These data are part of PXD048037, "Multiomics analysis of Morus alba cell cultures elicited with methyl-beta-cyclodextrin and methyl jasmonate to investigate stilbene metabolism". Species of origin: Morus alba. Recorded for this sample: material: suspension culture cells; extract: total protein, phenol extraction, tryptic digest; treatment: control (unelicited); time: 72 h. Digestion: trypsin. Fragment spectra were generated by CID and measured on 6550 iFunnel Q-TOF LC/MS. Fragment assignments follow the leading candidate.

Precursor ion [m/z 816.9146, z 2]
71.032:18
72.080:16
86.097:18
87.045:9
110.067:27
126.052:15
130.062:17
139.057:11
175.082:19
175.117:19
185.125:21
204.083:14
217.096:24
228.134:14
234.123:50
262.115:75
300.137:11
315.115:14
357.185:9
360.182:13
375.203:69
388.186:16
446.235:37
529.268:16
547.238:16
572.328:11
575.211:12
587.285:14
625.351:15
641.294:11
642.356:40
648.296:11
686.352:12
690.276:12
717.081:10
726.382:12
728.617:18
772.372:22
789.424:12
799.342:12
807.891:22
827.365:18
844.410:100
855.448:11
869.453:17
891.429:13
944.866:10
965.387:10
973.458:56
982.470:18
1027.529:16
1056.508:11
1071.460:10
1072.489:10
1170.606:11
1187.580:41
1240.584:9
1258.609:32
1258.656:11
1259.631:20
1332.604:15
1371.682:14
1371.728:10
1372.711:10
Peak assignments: [(175.117, "y1 +R"), (547.238, "y5"), (648.296, "y6 +T"), (844.410, "y8 +PV"), (973.458, "y9 +E"), (1187.580, "y11 +TL"), (1371.728, "y13 +IA"), (686.352, "y13^2+"), (262.115, "b2 +NF"), (375.203, "b3 +I"), (446.235, "b4 +A"), (789.424, "b7 +TLE"), (1258.609, "b12"), (1240.584, "y12-18"), (357.185, "b3-18"), (529.268, "b5-18"), (642.356, "b6-18"), (772.372, "b7-17"), (869.453, "b8-17"), (234.123, "a2"), (807.891, "parent-18^2+"), (185.125, "int. IA"), (72.080, "imm V"), (86.097, "imm L/I")]
Candidate sequences:
- NFIATLEPVTGDAER 99%
Modifications: none | Error: -0.5 ppm | Share of listed intensity explained: 57% | Bond coverage: 9 of 14 | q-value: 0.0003 | Protein match: La-like protein (L484_007270, W9RMR2) | Protein positions: 397-411 | Measured neutral mass: 1631.815 Da